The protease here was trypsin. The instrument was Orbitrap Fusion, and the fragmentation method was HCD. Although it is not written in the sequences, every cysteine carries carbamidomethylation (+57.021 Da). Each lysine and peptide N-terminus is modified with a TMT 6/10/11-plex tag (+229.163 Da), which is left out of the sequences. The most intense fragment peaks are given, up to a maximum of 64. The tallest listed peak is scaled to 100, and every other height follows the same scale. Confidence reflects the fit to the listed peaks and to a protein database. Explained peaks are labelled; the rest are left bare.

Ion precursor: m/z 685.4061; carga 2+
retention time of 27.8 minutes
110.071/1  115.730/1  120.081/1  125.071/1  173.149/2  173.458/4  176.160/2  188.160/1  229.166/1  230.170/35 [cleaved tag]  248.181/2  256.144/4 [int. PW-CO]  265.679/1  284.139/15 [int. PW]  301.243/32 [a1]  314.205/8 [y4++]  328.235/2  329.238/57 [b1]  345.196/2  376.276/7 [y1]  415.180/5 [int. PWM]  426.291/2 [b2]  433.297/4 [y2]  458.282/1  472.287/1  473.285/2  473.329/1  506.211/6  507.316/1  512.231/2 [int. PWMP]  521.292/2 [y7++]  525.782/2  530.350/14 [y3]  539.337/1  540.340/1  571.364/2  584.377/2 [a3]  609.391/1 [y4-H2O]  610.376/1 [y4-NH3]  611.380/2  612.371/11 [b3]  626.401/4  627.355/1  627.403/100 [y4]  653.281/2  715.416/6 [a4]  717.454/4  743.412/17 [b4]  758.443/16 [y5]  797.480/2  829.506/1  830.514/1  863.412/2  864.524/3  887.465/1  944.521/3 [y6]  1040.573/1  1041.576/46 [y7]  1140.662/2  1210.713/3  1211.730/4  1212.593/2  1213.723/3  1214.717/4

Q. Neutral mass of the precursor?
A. 1368.798 Da, found by subtracting 1.00728 from the m/z and multiplying the difference by 2.

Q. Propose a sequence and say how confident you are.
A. VPWMPPGK
Assignment confidence: secure, 99%
Also possible: none

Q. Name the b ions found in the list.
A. b1, b2, b3 and b4.

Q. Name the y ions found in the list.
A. y1, y2, y3, y4, y5, y6 and y7.